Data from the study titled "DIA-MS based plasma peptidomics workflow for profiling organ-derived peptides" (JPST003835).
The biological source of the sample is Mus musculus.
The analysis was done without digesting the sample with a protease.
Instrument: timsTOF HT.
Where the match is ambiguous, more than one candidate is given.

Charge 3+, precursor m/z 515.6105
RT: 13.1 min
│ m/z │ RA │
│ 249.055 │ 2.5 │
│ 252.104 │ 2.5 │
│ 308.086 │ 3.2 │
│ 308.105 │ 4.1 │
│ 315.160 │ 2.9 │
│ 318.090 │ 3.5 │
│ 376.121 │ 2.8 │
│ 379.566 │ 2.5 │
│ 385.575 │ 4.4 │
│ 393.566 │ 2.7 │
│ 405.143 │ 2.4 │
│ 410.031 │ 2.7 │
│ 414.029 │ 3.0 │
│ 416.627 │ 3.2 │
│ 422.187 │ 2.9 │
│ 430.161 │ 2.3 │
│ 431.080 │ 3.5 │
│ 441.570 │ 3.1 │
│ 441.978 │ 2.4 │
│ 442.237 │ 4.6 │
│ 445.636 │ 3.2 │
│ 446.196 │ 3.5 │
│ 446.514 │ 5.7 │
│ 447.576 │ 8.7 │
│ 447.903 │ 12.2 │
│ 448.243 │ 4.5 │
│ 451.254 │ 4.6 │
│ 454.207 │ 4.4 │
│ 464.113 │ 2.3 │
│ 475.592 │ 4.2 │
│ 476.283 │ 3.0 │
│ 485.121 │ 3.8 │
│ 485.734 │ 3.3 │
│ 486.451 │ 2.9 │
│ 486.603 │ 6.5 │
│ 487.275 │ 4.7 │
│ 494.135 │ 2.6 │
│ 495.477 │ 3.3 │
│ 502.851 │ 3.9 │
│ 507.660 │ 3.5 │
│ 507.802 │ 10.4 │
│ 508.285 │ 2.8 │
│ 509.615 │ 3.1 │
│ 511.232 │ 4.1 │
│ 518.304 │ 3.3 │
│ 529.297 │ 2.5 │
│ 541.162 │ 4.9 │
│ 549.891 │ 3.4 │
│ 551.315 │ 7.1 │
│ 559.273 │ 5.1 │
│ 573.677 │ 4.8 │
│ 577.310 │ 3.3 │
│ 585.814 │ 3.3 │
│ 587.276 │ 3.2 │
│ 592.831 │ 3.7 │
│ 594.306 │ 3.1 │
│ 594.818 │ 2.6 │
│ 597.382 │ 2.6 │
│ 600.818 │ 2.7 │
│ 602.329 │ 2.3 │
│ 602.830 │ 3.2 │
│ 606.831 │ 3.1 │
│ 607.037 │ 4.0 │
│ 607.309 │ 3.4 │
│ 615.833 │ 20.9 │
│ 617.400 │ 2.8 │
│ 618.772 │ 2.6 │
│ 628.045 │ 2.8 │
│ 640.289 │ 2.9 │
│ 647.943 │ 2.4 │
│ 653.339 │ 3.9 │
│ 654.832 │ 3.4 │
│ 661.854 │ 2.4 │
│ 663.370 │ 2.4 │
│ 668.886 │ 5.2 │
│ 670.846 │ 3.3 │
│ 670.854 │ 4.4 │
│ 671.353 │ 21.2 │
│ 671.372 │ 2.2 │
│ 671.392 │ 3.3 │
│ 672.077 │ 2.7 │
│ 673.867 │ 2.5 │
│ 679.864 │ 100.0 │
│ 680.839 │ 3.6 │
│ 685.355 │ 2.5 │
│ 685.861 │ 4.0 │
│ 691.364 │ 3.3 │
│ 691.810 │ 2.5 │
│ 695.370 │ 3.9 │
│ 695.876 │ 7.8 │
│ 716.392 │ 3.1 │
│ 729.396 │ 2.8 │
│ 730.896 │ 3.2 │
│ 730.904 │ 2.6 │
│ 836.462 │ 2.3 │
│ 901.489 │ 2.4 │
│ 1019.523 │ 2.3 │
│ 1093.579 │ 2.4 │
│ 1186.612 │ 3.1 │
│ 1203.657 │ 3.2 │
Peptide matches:
- SVQESLERKFGKH (99%)
PTMs: none
Molecular formula: C67H109N21O21
Error: -0.7 ppm
Intensity explained: 42%
Cleavages seen: 8 of 12
Protein match: Glutamate dehydrogenase 1, mitochondrial (Glud1, P26443)
Residues: 469-481
Neutral mass: 1543.810 Da
Peak identities: {"901.489": "y7", "451.254": "y7 2+", "507.802": "y8 2+", "551.315": "y9 2+", "615.833": "y10 2+", "679.864": "y11 2+", "729.396": "y12 2+", "486.603": "y12 3+", "315.160": "b3", "602.830": "b10 2+", "695.370": "b12 2+", "606.831": "y10-H2O 2+", "607.309": "y10-NH3 2+", "670.854": "y11-H2O 2+", "671.353": "y11-NH3 2+", "1186.612": "b10-H2O", "594.306": "b10-NH3 2+", "509.615": "p-H2O 3+"}